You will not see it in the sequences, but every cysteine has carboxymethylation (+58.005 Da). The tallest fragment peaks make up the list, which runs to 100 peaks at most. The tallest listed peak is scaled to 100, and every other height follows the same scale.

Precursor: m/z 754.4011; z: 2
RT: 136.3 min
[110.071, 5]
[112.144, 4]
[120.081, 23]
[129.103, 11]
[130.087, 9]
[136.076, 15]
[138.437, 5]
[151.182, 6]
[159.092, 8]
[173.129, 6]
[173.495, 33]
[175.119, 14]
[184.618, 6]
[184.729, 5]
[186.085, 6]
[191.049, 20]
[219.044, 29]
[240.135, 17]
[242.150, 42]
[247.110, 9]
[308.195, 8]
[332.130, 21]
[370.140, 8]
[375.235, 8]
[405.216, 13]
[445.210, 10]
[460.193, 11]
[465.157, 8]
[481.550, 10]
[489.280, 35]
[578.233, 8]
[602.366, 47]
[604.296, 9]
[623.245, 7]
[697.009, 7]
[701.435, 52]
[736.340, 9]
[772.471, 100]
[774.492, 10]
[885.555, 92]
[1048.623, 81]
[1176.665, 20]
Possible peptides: {"GCLQYLAVLNLSR": "confident"}
PTMs: only the fixed ones
Calculated mass: 1506.7864 Da
Precursor error: +0.8 ppm
Matched intensity: 73%
Measured neutral mass: 1506.788 Da
Fragment ions:
175.119 → y1 +R
375.235 → y3 +LS
489.280 → y4 +N
602.366 → y5 +L
701.435 → y6 +V
772.471 → y7 +A
885.555 → y8 +L
1048.623 → y9 +Y
1176.665 → y10 +Q
219.044 → b2 +GC
332.130 → b3 +L
460.193 → b4 +Q
623.245 → b5 +Y
736.340 → b6 +L
191.049 → a2
242.150 → int LQ
405.216 → int LQY
136.076 → imm Y

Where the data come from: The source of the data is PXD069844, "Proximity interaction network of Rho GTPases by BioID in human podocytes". Species sampled: Homo sapiens. The peptides result from digestion with trypsin. Note that the instrument was Orbitrap Fusion.